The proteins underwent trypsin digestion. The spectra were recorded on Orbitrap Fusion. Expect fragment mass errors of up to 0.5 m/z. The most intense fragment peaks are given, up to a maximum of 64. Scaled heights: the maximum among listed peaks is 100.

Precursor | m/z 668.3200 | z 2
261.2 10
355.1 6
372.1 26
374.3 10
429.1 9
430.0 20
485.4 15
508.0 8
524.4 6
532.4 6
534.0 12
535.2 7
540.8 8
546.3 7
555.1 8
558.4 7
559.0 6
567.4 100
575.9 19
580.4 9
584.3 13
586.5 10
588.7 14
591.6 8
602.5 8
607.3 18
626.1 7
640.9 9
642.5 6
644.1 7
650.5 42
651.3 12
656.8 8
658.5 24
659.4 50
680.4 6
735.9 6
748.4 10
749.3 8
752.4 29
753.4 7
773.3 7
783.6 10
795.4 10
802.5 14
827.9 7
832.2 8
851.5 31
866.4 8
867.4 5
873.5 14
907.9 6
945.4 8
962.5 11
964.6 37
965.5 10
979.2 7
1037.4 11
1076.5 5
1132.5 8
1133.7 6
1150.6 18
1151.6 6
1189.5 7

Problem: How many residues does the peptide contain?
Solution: Number of residues: 13.

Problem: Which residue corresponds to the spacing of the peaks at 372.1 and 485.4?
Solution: Gap: 113.3 | Match: leucine or isoleucine (L/I) | Residue mass: 113.1

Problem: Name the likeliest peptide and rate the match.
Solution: NAWIVDGGFDGGK
Chance of being right: 99%

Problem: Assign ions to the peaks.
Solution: y3 = 261.2, b3-NH3 = 355.1, b3 = 372.1, b4 = 485.4, y11 2+ = 575.9, y6 = 580.4, b5 = 584.3, y12-H2O 2+ = 602.5, p-H2O 2+ = 659.4, y8 = 752.4, y8 13C = 753.4, b8-H2O = 795.4, y9 = 851.5, y10 = 964.6, y10 13C = 965.5, b11 = 1132.5, b11 13C = 1133.7, y11 = 1150.6, y11 13C = 1151.6, b12 = 1189.5

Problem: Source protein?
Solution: Rhodanese domain-containing protein (KP509_05G078000, A0A8T2UQ94), residues 363 to 375.